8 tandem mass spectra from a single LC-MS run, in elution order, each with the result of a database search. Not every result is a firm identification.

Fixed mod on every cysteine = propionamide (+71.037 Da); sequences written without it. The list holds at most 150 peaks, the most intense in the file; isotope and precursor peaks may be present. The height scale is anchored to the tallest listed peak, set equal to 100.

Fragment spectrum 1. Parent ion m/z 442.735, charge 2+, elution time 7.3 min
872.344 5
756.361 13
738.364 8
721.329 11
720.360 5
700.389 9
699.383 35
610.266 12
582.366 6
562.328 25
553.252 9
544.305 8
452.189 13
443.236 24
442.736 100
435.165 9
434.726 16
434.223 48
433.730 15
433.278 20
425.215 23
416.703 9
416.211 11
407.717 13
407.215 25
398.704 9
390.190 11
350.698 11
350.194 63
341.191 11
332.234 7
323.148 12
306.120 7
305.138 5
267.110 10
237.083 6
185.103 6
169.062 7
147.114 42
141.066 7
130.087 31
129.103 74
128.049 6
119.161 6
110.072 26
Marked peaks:
* 147.11 = y1
* 332.23 = y3
* 433.28 = y4
* 562.33 = y5
* 699.38 = y6
* 350.19 = y6²⁺
* 407.22 = y7²⁺
* 323.15 = b3
* 452.19 = b4
* 610.27 = b6
* 738.36 = b7
* 129.10 = y1-H2O
* 130.09 = y1-NH3
* 544.31 = y5-H2O
* 341.19 = y6-H2O²⁺
* 398.70 = y7-NH3²⁺
* 169.06 = b2-NH3
* 305.14 = b3-H2O
* 306.12 = b3-NH3
* 435.17 = b4-NH3
* 720.36 = b7-H2O
* 721.33 = b7-NH3
* 433.73 = prec-H2O²⁺
* 434.22 = prec-NH3²⁺
* 442.74 = prec²⁺
* 267.11 = internal-HE
* 110.07 = imm. H
* 350.70 = y6²⁺ isotope
* 407.72 = y7²⁺ isotope
* 434.73 = prec-NH3²⁺ isotope
* 443.24 = prec²⁺ isotope
* 700.39 = y6 isotope
Top hit: ANHETGKK
Confidence: 0.99
Competing matches: none in contention
Elemental formula: C36H61N13O13; Stretches of unproven order: none

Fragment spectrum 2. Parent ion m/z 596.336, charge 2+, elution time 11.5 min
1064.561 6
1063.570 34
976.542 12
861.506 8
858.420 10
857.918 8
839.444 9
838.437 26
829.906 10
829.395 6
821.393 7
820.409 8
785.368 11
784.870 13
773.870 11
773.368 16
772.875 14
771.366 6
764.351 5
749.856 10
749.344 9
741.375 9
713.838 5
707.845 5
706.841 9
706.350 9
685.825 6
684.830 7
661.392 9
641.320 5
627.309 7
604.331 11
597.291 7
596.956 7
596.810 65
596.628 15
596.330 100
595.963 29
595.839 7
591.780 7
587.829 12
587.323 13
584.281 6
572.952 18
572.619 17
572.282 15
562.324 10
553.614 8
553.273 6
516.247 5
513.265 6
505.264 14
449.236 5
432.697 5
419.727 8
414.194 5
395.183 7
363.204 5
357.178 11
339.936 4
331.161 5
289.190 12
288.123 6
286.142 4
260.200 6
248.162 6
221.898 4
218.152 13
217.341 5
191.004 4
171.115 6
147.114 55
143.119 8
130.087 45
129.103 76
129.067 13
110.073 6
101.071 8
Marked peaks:
* 147.11 = y1
* 248.16 = y2
* 449.24 = y4
* 562.32 = y5
* 661.39 = y6
* 861.51 = y8
* 976.54 = y9
* 1063.57 = y10
* 331.16 = b3
* 129.10 = y1-H2O
* 130.09 = y1-NH3
* 513.27 = b5-H2O
* 587.32 = prec-H2O²⁺
* 587.83 = prec-H2O²⁺ isotope
Top hit: KSDTVVLNSTK
Confidence: 0.99
Competing matches: none in contention
Elemental formula: C50H90N14O19; Stretches of unproven order: T4-V5, N8-S9

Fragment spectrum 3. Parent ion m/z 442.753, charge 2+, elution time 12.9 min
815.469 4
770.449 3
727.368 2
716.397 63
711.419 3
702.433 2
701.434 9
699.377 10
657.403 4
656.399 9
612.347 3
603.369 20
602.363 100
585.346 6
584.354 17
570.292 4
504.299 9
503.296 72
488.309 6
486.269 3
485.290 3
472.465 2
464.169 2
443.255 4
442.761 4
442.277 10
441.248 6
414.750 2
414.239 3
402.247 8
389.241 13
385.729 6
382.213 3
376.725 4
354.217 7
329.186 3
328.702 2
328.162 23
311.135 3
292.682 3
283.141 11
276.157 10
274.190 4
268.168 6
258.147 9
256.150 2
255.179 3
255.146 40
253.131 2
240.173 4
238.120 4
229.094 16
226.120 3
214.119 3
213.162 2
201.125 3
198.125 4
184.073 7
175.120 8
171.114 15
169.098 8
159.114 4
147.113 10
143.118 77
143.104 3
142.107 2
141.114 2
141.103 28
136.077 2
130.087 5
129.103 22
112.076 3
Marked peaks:
* 175.12 = y1
* 274.19 = y2
* 402.25 = y3
* 503.30 = y4
* 602.36 = y5
* 701.43 = y6
* 770.45 = y7
* 385.73 = y7²⁺
* 414.24 = y8²⁺
* 184.07 = b3
* 283.14 = b4
* 382.21 = b5
* 485.29 = y4-H2O
* 486.27 = y4-NH3
* 584.35 = y5-H2O
* 585.35 = y5-NH3
* 292.68 = y5-H2O²⁺
* 376.73 = y7-H2O²⁺
* 255.15 = a4
* 354.22 = a5
* 226.12 = internal-GS[Dehydrated]V
* 268.17 = internal-S[Dehydrated]VV
* 329.19 = internal-VTQ
* 256.15 = a4 isotope
* 504.30 = y4 isotope
* 603.37 = y5 isotope
* 702.43 = y6 isotope
Top hit: GGS[Dehydrated]VVTQVR
Confidence: 0.90
Competing matches: none in contention
Elemental formula: C37H65N13O12; Stretches of unproven order: none

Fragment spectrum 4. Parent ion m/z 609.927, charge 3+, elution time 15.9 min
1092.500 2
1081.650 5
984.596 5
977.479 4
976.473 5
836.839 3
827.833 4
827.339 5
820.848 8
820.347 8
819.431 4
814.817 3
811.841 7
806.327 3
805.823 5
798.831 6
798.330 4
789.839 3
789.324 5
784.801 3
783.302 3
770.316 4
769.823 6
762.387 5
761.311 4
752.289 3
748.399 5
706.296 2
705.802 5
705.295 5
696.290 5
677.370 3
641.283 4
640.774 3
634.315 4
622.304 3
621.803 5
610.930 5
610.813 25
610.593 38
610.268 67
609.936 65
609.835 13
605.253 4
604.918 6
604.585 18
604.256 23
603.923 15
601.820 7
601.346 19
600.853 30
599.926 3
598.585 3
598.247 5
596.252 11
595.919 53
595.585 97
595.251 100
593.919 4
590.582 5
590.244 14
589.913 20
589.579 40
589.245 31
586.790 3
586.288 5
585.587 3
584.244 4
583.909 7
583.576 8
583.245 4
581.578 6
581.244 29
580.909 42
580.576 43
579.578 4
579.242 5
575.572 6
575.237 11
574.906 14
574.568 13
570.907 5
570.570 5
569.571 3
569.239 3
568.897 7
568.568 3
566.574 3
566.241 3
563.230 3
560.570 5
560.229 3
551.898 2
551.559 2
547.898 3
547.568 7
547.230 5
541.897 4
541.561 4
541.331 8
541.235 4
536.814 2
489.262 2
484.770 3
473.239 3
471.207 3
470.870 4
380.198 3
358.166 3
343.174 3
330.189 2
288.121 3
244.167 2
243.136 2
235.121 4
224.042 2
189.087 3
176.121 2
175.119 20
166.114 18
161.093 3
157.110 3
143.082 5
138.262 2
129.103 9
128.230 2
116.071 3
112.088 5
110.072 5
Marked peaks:
* 175.12 = y1
* 166.11 = y2²⁺
* 380.20 = y6²⁺
* 473.24 = y7²⁺
* 586.29 = y9²⁺
* 621.80 = y10²⁺
* 705.30 = y11²⁺
* 769.82 = y12²⁺
* 820.35 = y13²⁺
* 547.23 = y13³⁺
* 189.09 = b2
* 827.34 = b14²⁺
* 157.11 = y1-H2O
* 343.17 = y5-NH3²⁺
* 696.29 = y11-H2O²⁺
* 761.31 = y12-NH3²⁺
* 811.84 = y13-NH3²⁺
* 161.09 = a2
* 603.92 = prec-H2O³⁺
* 604.26 = prec-NH3³⁺
* 584.24 = internal-PEWGN
* 112.09 = imm. R-NH3
* 176.12 = y1 isotope
* 547.57 = y13³⁺ isotope
* 547.90 = y13³⁺ 2nd isotope
* 586.79 = y9²⁺ isotope
* 604.59 = prec-NH3³⁺ isotope
* 604.92 = prec-NH3³⁺ 2nd isotope
* 605.25 = prec-NH3³⁺ 3rd isotope
* 622.30 = y10²⁺ isotope
* 705.80 = y11²⁺ isotope
* 820.85 = y13²⁺ isotope
* 827.83 = b14²⁺ isotope
Top hit: STTEEAPEWGNQERR and a calcium ion in place of two protons (+37.947 Da), position not fixed by the fragments
Confidence: 0.90
Competing matches: none in contention

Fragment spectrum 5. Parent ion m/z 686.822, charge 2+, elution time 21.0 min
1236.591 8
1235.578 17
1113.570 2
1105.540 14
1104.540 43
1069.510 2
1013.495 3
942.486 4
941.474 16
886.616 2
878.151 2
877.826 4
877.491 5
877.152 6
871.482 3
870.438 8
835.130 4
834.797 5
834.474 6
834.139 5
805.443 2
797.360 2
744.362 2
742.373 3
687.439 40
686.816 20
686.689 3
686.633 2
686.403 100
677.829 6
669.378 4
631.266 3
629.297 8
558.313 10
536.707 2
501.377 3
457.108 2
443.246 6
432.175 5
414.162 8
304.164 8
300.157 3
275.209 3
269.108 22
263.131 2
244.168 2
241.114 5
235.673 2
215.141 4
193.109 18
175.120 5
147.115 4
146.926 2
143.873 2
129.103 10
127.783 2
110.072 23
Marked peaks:
* 175.12 = y1
* 304.16 = y2
* 629.30 = y5
* 742.37 = y6
* 870.44 = y7
* 941.47 = y8
* 1104.54 = y9
* 1235.58 = y10
* 269.11 = b2
* 432.18 = b3
* 631.27 = b5
* 744.36 = b6
* 414.16 = b3-H2O
* 241.11 = a2
* 110.07 = imm. H
* 1105.54 = y9 isotope
* 1236.59 = y10 isotope
Top hit: HMYAQIID[Dehydrated]DER
Confidence: 0.45
Competing matches: HMYAQIIDD[Dehydrated]ER (0.45)
Too few site-determining ions to place the modification firmly.

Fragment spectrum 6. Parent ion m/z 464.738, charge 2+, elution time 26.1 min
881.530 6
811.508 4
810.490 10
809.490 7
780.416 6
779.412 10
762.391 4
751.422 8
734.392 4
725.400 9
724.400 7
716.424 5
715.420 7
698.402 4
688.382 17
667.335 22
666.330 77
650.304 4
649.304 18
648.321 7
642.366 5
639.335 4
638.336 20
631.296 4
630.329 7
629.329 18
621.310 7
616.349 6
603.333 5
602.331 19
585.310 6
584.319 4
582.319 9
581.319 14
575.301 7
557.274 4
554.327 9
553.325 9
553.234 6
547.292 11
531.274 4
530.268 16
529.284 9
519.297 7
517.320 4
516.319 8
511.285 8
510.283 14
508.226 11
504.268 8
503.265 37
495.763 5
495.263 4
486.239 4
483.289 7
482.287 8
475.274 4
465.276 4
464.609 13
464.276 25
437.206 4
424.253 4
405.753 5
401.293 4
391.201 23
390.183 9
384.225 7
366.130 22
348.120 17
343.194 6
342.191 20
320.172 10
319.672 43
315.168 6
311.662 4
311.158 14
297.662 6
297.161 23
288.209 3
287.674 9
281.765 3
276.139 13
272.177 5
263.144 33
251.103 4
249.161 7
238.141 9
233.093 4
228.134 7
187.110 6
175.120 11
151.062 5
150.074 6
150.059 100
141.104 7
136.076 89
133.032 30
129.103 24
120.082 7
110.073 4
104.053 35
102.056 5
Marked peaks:
* 150.06 = y1
* 263.14 = y2
* 276.14 = b2
* 390.18 = b3
* 503.27 = b4
* 666.33 = b5
* 779.41 = b6
* 486.24 = b4-NH3
* 602.33 = b5-CH4SO
* 648.32 = b5-H2O
* 649.30 = b5-NH3
* 715.42 = b6-CH4SO
* 762.39 = b6-NH3
* 475.27 = a4
* 638.34 = a5
* 751.42 = a6
* 391.20 = internal-NLY
* 519.30 = internal-KNLY
* 104.05 = imm. M
* 136.08 = imm. Y
* 151.06 = y1 isotope
* 504.27 = b4 isotope
* 603.33 = b5-CH4SO isotope
* 639.34 = a5 isotope
* 650.30 = b5-NH3 isotope
* 667.34 = b5 isotope
* 716.42 = b6-CH4SO isotope
* 780.42 = b6 isotope
Top hit: M[Oxidation]KNLYIM
Confidence: 0.98
Competing matches: none in contention
Elemental formula: C41H69N9O11S2; Stretches of unproven order: M1-K2

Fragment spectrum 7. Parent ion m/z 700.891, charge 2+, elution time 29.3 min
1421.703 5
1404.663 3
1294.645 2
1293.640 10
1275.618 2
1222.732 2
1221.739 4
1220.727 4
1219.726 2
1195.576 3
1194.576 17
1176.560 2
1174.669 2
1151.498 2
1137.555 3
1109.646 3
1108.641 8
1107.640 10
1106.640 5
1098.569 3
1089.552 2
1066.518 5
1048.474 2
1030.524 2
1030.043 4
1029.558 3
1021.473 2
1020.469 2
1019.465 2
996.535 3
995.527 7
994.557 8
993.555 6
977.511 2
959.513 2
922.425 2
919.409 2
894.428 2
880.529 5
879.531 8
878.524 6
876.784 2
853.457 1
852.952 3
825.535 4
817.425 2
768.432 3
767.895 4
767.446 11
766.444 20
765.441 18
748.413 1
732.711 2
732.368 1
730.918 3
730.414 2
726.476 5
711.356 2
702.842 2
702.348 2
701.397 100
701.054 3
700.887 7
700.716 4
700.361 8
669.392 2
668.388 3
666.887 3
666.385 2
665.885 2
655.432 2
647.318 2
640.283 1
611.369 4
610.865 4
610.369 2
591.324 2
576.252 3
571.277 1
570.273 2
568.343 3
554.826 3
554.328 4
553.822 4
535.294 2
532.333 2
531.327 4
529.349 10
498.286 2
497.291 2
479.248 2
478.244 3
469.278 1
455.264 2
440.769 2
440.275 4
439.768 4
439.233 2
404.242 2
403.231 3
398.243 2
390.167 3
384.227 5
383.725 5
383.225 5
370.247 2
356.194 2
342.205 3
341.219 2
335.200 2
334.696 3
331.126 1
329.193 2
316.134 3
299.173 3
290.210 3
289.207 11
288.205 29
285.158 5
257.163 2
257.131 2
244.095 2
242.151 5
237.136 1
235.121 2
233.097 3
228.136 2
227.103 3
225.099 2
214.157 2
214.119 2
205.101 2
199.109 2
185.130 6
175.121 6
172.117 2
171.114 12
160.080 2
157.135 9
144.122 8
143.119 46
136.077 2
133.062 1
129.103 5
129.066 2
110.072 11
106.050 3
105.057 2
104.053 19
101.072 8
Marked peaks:
* 175.12 = y1
* 329.19 = y3
* 655.43 = y6
* 726.48 = y7
* 825.54 = y8
* 1174.67 = y10
* 227.10 = b2
* 390.17 = b3
* 576.25 = b4
* 199.11 = a2
* 700.89 = prec²⁺
* 136.08 = imm. Y
Top hit: PEYWVAVVKPGR
Confidence: 0.25
Competing matches: anything else (0.75)

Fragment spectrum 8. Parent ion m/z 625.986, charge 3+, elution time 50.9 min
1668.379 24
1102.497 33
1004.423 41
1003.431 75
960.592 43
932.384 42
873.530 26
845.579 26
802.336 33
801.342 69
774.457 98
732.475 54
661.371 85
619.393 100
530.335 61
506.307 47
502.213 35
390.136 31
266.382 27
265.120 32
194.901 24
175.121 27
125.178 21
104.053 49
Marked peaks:
* 175.12 = y1
* 530.34 = y4
* 661.37 = y5
* 774.46 = y6
* 873.53 = y7
* 801.34 = b7
* 932.38 = b8
* 1003.43 = b9
* 502.21 = b9²⁺
* 1102.50 = b10
* 104.05 = imm. M
Top hit: DERAEAEMAVLME[Methyl]VIR
Confidence: 0.40
Competing matches: anything else (0.60)

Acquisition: Taxon: Desulfofundulus sp. TPOSR. Conditions of this sample: strain: TPOSR (DSM 110707); genome: GCF_011393055.1; material: cells; treatment: lactate (20 mM) as electron donor; time: mid-exponential phase. Proteins were subjected to digestion with trypsin. Instrument: Orbitrap Exploris 480 (fragmentation by HCD).